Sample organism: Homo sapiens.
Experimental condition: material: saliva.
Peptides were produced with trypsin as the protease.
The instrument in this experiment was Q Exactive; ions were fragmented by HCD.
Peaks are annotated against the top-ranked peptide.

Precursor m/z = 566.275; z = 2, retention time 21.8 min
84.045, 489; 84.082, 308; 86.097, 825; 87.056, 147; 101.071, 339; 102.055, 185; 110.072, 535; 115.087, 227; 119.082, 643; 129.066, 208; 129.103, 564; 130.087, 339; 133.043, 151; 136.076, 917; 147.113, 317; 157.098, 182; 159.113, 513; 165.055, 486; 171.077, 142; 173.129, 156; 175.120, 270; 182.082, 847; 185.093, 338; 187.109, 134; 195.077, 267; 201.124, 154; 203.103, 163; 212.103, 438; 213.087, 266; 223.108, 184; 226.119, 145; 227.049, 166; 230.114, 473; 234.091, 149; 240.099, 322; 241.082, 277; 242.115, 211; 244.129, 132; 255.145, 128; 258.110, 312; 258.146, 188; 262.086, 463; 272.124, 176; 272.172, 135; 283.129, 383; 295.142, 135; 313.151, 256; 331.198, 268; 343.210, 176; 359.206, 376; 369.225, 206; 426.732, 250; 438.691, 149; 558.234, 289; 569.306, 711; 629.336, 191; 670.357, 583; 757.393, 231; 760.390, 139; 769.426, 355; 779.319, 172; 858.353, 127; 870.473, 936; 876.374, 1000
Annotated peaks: 175.120 -> y1 +R, 272.172 -> y2 +P, 343.210 -> y3 +A, 569.306 -> y5 +PE, 670.357 -> y6 +T, 769.426 -> y7 +V, 870.473 -> y8 +T, 262.086 -> b2 +TC(cam), 255.145 -> y2-17, 426.732 -> y8-18^2, 234.091 -> a2, 84.045 -> E-18 immonium, 102.055 -> E immonium, 133.043 -> C(cam) immonium
Interpretation: TC(cam)TVTPEAPR
Probability: 99%
Alternatives: n/a
Modified residues: carbamidomethylation on C2; Monoisotopic mass: 1130.5390 Da; Intensity explained: 24%; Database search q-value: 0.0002; Protein match: V-set and immunoglobulin domain-containing protein 10-like (VSIG10L, Q86VR7); Position in protein: 571-580; Precursor neutral mass: 1130.535 Da; Stretches of unproven order: T1-C2, P6-E7